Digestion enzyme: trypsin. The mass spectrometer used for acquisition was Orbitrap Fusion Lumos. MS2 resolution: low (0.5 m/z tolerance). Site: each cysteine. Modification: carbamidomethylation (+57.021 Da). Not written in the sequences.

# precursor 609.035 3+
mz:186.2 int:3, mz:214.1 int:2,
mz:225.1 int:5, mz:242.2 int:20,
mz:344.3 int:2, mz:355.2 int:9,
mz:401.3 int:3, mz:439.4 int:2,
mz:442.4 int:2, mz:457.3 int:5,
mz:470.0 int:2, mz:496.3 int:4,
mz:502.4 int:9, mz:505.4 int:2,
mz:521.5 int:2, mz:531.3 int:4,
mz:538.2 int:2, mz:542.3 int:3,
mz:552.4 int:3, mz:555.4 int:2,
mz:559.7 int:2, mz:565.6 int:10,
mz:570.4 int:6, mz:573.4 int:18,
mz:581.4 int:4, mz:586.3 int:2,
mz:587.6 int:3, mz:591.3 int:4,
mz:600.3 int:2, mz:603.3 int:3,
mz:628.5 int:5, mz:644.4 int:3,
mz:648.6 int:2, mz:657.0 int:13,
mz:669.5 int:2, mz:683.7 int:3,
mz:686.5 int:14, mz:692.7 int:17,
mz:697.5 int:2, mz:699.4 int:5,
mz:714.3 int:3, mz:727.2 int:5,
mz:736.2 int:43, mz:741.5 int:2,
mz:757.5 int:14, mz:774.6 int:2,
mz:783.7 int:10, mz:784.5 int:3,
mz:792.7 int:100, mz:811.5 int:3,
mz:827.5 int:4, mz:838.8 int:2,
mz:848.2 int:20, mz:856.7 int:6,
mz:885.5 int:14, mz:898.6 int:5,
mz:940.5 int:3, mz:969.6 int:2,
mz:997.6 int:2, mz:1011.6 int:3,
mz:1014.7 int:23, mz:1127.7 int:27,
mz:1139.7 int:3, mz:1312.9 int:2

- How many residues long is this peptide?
  Number of residues: 17.

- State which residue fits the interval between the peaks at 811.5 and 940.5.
  Taking the difference yields 129.0, in agreement with glutamate (E), residue mass 129.0.

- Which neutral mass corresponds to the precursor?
  First m/z − 1.00728, then × 3: 1824.083 Da.

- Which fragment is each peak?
  m/z 214.1: a2
m/z 225.1: b2-17
m/z 242.2: b2
m/z 355.2: b3
m/z 401.3: y3
m/z 442.4: b4
m/z 496.3: b5-17
m/z 502.4: y4
m/z 552.4: b6-18
m/z 565.6: y16-18^3+
m/z 573.4: y5
m/z 628.5: y11^2+
m/z 657.0: y12^2+
m/z 669.5: y6-17
m/z 686.5: y6
m/z 692.7: y13^2+
m/z 736.2: y14^2+
m/z 757.5: y7
m/z 783.7: y15-18^2+
m/z 792.7: y15^2+
m/z 811.5: b8
m/z 856.7: y16^2+
m/z 885.5: y8
m/z 940.5: b9
m/z 1014.7: y9
m/z 1127.7: y10
m/z 1139.7: b11
m/z 1312.9: y12

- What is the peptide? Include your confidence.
    LQLSAGKLEQALATLLR, 99%

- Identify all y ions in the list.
  y3, y4, y5, y6, y7, y8, y9, y10, y11, y12, y13, y14, y15 and y16.

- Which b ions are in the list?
  b2, b3, b4, b8, b9 and b11.